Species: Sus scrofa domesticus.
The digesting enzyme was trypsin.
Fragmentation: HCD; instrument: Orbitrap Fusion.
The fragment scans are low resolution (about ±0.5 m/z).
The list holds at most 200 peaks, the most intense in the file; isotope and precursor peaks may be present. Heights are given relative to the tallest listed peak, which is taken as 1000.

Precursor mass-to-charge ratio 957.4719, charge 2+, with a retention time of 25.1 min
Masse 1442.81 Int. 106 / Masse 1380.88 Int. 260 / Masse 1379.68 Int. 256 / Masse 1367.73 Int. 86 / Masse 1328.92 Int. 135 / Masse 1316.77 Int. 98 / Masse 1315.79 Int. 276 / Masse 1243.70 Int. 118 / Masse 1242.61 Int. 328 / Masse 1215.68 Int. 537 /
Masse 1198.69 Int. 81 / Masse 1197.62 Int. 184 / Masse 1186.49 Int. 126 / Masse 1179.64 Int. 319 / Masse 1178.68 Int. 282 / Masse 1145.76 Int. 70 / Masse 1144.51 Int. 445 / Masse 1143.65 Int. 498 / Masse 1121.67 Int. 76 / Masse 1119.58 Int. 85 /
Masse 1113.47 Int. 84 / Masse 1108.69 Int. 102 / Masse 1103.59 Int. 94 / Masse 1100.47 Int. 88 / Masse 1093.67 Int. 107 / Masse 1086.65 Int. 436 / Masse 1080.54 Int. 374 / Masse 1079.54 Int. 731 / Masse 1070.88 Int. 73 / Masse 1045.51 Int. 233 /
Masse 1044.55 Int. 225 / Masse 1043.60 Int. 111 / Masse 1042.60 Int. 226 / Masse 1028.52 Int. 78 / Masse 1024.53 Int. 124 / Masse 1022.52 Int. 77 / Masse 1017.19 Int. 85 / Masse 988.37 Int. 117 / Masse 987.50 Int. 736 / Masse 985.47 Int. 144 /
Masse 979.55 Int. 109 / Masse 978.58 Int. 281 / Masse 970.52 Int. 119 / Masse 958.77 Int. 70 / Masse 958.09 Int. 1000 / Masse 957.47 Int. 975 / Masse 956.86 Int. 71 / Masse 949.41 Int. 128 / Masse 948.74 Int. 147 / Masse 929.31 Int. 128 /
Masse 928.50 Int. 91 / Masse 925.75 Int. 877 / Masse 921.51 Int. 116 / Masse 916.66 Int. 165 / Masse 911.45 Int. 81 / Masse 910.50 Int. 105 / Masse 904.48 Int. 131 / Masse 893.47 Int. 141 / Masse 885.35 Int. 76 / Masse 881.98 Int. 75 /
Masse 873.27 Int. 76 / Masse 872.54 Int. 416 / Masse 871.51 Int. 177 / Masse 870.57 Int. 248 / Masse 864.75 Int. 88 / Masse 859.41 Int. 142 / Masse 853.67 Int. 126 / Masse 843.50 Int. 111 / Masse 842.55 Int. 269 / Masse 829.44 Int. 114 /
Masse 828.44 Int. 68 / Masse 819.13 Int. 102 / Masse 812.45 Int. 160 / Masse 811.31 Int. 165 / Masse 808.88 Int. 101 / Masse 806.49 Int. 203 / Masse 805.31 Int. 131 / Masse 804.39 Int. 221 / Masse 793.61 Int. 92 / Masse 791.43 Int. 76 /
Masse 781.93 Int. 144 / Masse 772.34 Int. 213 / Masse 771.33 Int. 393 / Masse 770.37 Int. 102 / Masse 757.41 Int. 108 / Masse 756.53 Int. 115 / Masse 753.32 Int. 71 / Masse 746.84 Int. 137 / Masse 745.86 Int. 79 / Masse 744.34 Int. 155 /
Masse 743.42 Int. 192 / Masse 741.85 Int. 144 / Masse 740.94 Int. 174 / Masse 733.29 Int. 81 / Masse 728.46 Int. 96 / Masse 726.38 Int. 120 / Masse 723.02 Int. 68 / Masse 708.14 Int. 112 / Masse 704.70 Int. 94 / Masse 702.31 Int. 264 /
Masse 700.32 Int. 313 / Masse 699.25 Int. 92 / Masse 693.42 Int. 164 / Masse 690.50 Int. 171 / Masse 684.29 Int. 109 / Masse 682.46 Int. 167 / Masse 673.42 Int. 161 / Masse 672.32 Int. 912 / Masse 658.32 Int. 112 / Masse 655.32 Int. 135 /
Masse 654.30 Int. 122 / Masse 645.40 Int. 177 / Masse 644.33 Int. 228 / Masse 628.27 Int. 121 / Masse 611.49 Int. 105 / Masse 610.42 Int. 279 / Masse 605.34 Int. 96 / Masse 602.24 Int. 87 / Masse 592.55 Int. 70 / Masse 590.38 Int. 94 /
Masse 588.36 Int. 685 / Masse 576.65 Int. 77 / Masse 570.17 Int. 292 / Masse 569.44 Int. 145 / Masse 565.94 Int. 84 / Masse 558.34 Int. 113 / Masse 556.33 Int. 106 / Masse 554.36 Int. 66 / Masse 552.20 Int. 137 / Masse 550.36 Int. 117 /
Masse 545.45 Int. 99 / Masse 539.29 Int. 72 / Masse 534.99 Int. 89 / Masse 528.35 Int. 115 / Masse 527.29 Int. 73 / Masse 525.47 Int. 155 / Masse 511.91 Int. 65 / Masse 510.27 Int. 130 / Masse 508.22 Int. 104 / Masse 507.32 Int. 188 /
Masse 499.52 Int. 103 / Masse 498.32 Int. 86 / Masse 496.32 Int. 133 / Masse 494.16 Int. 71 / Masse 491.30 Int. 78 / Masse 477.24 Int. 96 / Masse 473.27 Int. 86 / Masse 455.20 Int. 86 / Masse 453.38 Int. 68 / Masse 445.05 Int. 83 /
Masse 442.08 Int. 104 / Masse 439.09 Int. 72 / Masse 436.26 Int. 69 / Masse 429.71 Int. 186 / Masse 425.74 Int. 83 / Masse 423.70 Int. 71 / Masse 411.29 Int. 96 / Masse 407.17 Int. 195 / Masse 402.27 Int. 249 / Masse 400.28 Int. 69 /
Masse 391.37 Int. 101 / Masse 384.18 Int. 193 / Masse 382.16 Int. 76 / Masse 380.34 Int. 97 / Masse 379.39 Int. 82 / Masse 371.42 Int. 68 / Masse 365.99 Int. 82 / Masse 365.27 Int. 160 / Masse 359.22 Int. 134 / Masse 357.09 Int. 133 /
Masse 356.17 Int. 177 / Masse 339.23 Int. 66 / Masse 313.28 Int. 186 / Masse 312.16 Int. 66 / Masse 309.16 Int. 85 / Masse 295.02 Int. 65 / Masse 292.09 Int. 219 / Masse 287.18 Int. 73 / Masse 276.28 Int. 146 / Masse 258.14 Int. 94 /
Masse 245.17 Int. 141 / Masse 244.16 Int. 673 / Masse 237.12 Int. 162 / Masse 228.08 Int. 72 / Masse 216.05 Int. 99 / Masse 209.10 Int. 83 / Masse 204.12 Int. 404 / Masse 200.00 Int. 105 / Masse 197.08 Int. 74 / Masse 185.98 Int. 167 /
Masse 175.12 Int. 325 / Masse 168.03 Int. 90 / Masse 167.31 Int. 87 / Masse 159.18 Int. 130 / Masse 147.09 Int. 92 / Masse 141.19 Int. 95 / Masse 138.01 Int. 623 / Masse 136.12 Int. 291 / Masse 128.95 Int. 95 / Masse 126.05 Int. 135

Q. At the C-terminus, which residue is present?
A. Arginine, written R.

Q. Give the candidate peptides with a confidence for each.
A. SGVYQHVTGDLM[+15.9949]GGHAIR
Confidence: 0.99

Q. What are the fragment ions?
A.
ion	m/z
immonium Y	136.12
y1	175.12
a3	216.05
b3	244.16
y3	359.22
b4	407.17
y4	496.32
y6	610.42
y6 M+1	611.49
a6	644.33
b6-18	654.30
b6-17	655.32
b6	672.32
b6 M+1	673.42
a7	743.42
b7-18	753.32
y7	757.41
b7	771.33
b7 M+1	772.34
y8 or b17^2	870.57
b8	872.54
prec-18^2	948.74
y9	985.47
y10-18	1024.53
y10	1042.60
y10 M+1	1043.60
b10	1044.55
y11	1143.65
y11 M+1	1144.51
y12	1242.61
y12 M+1	1243.70
y13	1379.68
y13 M+1	1380.88

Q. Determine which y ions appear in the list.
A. y1, y3, y4, y6, y7, y9, y10, y11, y12 and y13.